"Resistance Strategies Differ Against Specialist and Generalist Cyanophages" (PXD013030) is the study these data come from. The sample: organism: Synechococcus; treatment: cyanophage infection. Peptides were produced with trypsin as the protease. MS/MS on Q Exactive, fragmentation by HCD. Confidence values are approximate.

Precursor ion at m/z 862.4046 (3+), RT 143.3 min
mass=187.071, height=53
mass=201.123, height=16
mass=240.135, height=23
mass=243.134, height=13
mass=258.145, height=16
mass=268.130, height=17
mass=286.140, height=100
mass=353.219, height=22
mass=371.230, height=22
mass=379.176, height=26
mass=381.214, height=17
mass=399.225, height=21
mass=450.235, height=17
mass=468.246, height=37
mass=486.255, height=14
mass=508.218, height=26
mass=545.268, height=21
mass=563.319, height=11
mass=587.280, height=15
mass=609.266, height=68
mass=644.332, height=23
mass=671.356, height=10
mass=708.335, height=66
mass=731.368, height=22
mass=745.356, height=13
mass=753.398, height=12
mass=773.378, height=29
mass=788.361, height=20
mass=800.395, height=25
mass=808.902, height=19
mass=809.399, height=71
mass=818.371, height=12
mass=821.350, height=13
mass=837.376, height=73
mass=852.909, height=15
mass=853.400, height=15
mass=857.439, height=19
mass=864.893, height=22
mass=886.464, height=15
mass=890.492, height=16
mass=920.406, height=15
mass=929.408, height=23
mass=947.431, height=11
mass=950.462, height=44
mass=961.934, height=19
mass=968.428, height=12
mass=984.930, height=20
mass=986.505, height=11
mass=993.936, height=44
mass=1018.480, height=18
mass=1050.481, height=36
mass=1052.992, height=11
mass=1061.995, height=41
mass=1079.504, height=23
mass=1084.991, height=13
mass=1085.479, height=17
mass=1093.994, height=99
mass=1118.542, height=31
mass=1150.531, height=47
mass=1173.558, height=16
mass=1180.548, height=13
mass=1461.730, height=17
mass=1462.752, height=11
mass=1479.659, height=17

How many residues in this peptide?
Number of residues: 23.

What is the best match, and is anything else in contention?
- EGVISLEEGKSM[+15.9949]ETELEVTEGM[+15.9949]R [near certain, 99%]

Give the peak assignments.
379.176,y3+ +GM[+15.9949]R
508.218,y4+ +E
609.266,y5+ +T
708.335,y6+ +V
837.376,y7+ +E
950.462,y8+ +L
1079.504,y9+ +E
1180.548,y10+ +T
864.893,y15++
929.408,y16++ +E
993.936,y17++ +E
1050.481,y18++ +L
1093.994,y19++ +S
1150.531,y20++ +I
187.071,b2+ +EG
286.140,b3+ +V
399.225,b4+ +I
486.255,b5+ +S
818.371,b15++
545.268,y5-CH4SO+
644.332,y6-CH4SO+
773.378,y7-CH4SO+
886.464,y8-CH4SO+
1479.659,y13-CH4SO+
920.406,y16-H2O++
961.934,y17-CH4SO++
984.930,y17-H2O++
1018.480,y18-CH4SO++
1061.995,y19-CH4SO++
1084.991,y19-H2O++
1085.479,y19-NH3++
1118.542,y20-CH4SO++
268.130,b3-H2O+
381.214,b4-H2O+
468.246,b5-H2O+
258.145,a3+
371.230,a4+
201.123,internal IS
243.134,internal LE

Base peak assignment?
mz=286.140; ion=b3+; description=the first 3 residues (EGV), charge 1+

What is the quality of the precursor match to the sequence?
Theoretical m/z 862.4034; mass error +1.4 ppm.